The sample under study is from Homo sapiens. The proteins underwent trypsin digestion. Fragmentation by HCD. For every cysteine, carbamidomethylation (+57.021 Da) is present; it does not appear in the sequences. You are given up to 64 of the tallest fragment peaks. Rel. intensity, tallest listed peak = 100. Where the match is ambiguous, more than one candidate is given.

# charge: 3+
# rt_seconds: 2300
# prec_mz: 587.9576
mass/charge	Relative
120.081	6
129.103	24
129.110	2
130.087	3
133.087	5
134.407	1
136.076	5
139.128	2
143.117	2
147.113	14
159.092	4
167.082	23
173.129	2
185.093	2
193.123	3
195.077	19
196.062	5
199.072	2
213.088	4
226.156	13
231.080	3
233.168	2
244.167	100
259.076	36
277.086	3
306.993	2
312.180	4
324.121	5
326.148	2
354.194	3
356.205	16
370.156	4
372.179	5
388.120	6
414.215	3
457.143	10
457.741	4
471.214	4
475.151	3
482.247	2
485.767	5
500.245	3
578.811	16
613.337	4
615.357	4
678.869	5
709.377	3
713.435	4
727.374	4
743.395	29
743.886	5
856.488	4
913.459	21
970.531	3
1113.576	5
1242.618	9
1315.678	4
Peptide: EM[+15.9949]ESIWNLQKQDPK, probability 99%
Elemental formula: C76H120N20O26S | Calculated mass: 1760.8403 Da | Protein match: FMR1-interacting protein NUFIP2 (NUFIP2, Q7Z417) | Residues: 668-681 | Protein's organism: Homo sapiens | Measured neutral mass: 1760.851 Da | Order taken from the database: E1-M2, S4-I5, K10-D12
Labelled peaks: 244.167 (y2), 259.076 (b2-H2O), 743.395 (y6), 129.103 (y1-H2O), 578.811 (y9++), 147.113 (y1), 226.156 (y2-H2O), 388.120 (b3-H2O), 485.767 (y8++), 678.869 (y11++), 615.357 (y5), 213.088 (b2-CH4SO), 159.092 (Imm-W), 856.488 (y7), 970.531 (y8), 130.087 (y1-NH3), 414.215 (internal IWN), 475.151 (b4-H2O), 500.245 (internal QKQD), 277.086 (b2)